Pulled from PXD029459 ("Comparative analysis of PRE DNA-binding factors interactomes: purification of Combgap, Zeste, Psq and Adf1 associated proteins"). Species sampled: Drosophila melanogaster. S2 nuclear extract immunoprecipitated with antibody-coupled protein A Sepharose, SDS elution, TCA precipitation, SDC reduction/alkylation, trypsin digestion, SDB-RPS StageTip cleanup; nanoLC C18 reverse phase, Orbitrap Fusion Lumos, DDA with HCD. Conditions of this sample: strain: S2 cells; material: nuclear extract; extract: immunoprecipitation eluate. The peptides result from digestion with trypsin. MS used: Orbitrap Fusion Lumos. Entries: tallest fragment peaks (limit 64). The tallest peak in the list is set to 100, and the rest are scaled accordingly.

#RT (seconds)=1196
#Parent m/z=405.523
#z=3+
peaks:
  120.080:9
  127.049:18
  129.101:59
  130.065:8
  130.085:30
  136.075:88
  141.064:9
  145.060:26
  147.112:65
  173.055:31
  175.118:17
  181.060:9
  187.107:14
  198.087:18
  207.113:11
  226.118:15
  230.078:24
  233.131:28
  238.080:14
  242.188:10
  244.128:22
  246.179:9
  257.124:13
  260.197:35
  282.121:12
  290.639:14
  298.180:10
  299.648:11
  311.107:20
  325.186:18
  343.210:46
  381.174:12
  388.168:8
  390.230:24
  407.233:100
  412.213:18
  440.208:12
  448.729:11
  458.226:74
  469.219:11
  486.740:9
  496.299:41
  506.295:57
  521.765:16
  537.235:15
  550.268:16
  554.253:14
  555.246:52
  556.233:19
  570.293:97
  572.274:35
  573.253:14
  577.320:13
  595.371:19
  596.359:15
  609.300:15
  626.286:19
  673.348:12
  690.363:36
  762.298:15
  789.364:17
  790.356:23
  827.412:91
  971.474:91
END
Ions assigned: y1 147.112; y2 246.179; y4 390.230; y6 690.363; y7 827.412; y9 971.474; y10++ 521.765; y11++ 550.268; b2 173.055; y1-H2O 129.101; y1-NH3 130.085; y4-NH3++ 187.107; y8-H2O++ 448.729; a2 145.060; internal-GSV-H2O 226.118; internal-GSV 244.128; internal-GSH 282.121
Call: DGAGSHNWGSVK
Probability correct: 0.99
Alternative assignments: none in contention
Molecular formula: C51H75N17O18
Calculated mass: 1213.5476 Da
Share of listed intensity explained: 33%
Organism: Drosophila melanogaster